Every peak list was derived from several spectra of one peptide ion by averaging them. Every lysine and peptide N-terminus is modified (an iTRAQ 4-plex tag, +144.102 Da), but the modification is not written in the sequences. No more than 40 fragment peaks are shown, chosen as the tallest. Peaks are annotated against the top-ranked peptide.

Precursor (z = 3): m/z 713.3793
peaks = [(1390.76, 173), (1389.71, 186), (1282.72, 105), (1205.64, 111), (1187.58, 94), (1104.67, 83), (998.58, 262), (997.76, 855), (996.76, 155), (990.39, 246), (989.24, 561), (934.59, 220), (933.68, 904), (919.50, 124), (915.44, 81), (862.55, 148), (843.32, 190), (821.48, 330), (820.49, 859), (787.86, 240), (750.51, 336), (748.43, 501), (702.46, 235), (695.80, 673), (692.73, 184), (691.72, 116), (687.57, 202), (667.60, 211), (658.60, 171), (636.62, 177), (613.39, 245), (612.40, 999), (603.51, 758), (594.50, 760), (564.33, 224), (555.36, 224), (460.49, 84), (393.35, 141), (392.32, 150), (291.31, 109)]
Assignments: y(1) = 291.31 | y(2) = 392.32 | b(8)++ = 460.49 | y(3) = 555.36 | b(3) = 564.33 | b(11)-H2O++ = 594.50 | b(11)++ = 603.51 | y(4) = 612.40 | y(4) iso1 = 613.39 | y(12)-H2O++ = 658.60 | y(12)++ = 667.60 | y(13)++ or b(13)++ = 695.80 | b(5) = 748.43 | y(15)++ = 787.86 | y(6) = 820.49 | y(6) iso1 = 821.48 | b(7) = 862.55 | b(8) = 919.50 | y(17)++ or y(7) = 933.68 | b(10) = 1104.67 | b(11)-H2O = 1187.58 | b(11) = 1205.64 | b(13) = 1389.71
Possible peptides: {"QYQALGGGANTIAHGYTK": "very high, 99%"}
PTMs: only the fixed ones; Formula: C89[13C]6H148N26[15N]2O28; Theoretical neutral mass: 2137.1160 Da; Organism: Arabidopsis thaliana

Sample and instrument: Origin (species): Arabidopsis thaliana. Spectra were acquired by CID fragmentation. Fragment m/z values are accurate only to about 0.5.